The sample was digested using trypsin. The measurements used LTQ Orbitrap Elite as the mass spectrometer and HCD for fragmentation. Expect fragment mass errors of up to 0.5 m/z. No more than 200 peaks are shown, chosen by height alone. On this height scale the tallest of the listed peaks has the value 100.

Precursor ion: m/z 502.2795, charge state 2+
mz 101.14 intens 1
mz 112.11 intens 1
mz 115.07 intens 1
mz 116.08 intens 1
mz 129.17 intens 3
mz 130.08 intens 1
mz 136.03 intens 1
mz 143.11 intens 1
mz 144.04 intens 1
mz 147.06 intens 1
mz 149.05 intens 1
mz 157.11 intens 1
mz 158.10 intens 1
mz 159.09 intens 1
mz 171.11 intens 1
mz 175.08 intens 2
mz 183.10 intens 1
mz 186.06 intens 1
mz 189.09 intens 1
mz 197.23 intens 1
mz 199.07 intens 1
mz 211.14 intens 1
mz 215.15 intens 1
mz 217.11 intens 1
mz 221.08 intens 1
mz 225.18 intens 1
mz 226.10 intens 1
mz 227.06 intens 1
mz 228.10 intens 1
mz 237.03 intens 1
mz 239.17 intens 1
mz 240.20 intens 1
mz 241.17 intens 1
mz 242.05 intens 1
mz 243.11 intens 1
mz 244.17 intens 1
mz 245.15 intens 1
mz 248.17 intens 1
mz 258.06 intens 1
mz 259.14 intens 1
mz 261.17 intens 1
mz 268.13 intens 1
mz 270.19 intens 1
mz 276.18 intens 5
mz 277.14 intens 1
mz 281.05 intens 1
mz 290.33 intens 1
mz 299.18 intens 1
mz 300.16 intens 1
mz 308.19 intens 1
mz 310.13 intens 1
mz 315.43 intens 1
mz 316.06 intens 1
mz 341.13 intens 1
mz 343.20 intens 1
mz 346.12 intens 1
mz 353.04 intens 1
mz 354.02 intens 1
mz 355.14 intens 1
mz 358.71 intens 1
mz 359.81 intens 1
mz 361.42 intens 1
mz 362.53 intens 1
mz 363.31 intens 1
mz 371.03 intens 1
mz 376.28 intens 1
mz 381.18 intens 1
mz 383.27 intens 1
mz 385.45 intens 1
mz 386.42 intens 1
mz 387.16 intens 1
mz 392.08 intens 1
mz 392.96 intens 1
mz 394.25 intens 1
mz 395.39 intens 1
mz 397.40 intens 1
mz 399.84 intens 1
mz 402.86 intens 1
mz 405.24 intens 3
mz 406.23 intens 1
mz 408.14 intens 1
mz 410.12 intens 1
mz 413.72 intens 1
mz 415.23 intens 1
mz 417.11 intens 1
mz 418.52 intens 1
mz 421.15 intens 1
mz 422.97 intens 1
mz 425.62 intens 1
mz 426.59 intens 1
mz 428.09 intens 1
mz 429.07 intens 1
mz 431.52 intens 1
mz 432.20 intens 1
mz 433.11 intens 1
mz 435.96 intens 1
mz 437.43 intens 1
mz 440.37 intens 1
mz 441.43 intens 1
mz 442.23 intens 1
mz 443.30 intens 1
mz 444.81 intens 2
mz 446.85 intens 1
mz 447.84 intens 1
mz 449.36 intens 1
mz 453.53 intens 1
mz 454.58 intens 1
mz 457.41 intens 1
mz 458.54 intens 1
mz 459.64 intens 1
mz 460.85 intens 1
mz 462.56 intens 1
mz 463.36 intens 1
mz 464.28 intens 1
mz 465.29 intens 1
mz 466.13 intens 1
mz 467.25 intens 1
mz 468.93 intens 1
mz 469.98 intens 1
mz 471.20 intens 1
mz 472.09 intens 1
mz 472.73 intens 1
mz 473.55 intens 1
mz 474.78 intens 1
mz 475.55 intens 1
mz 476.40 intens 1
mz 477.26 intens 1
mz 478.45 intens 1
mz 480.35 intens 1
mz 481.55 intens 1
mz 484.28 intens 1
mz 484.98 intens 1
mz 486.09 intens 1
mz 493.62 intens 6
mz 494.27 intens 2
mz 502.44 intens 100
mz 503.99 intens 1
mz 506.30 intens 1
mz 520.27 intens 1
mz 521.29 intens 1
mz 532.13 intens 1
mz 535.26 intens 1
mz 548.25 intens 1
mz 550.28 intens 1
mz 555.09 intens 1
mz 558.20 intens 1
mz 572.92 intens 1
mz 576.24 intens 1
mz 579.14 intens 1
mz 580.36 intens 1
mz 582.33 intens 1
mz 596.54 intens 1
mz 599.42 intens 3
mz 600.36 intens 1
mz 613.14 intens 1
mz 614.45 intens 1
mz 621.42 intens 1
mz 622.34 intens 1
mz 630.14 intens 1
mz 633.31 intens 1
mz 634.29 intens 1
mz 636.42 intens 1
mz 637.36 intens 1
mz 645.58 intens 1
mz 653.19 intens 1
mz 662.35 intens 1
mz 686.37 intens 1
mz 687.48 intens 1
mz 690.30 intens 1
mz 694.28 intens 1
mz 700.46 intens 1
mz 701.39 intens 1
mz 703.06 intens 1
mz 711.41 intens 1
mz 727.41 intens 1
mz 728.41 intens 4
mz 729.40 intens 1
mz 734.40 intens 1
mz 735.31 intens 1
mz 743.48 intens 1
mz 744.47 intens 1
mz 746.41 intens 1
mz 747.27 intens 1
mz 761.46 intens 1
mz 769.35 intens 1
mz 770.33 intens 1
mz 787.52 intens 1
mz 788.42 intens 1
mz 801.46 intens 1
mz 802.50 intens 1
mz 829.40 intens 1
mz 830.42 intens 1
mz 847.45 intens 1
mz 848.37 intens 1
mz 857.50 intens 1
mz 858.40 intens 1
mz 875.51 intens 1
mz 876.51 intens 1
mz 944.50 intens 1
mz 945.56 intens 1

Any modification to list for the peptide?
No.

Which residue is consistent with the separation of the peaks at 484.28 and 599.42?
The interval measures 115.14 and matches aspartate (D), residue mass 115.03.

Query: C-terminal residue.
R (arginine).

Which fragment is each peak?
{"175.08": "y1 +R", "276.18": "y2 +T", "405.24": "y3 +E", "520.27": "y4 +D", "734.40": "y6 +IT", "847.45": "y7 +I", "270.19": "b2 +RI", "383.27": "b3 +I", "484.28": "b4 +T", "599.42": "b5 +D", "728.41": "b6 +E", "829.40": "b7 +T", "157.11": "y1-H2O", "259.14": "y2-NH3", "387.16": "y3-H2O", "582.33": "b5-NH3", "711.41": "b6-NH3", "129.17": "a1", "493.62": "prec-H2O²⁺", "494.27": "prec-NH3²⁺", "406.23": "y3 13C", "600.36": "b5 13C", "729.40": "b6 13C", "735.31": "y6 13C", "830.42": "b7 13C", "848.37": "y7 13C"}

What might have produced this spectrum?
RIITDETR (very high)

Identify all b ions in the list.
b2, b3, b4, b5, b6 and b7.